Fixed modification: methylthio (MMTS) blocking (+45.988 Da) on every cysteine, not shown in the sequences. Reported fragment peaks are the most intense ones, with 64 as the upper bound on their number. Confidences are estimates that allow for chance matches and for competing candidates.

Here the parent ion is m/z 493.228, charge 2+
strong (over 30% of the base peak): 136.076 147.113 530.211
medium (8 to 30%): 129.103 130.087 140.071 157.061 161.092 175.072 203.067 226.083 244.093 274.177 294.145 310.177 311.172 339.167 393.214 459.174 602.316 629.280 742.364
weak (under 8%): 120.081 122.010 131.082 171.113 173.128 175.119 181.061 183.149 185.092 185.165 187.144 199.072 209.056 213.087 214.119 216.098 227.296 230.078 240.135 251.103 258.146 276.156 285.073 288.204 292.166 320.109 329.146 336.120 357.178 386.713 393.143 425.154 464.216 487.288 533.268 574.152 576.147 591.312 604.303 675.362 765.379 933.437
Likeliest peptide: ENLVACYK - very strong, 99%
Monoisotopic mass: 984.4409 Da | Explained intensity: 54% | Bonds covered: 6 of 7 | Neutral mass: 984.441 Da
Annotated peaks: 129.103 (y1-18); 130.087 (y1-17); 136.076 (Imm-Y); 147.113 (y1); 171.113 (internal-VA); 216.098 (a2); 226.083 (b2-18); 244.093 (b2); 292.166 (y2-18); 310.177 (y2); 320.109 (internal-VAC); 339.167 (b3-18); 357.178 (b3); 459.174 (y3); 530.211 (y4); 629.280 (y5); 742.364 (y6)

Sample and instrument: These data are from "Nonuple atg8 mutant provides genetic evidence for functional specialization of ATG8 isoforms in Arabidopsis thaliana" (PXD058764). Sample from Arabidopsis thaliana. Sample details: strain: Col-0; material: seedlings, 7-day-old; extract: streptavidin pull-down of biotinylated proteins, on-bead trypsin digest. Digestion was done with trypsin. Data were collected with HCD fragmentation on Orbitrap Exploris 480.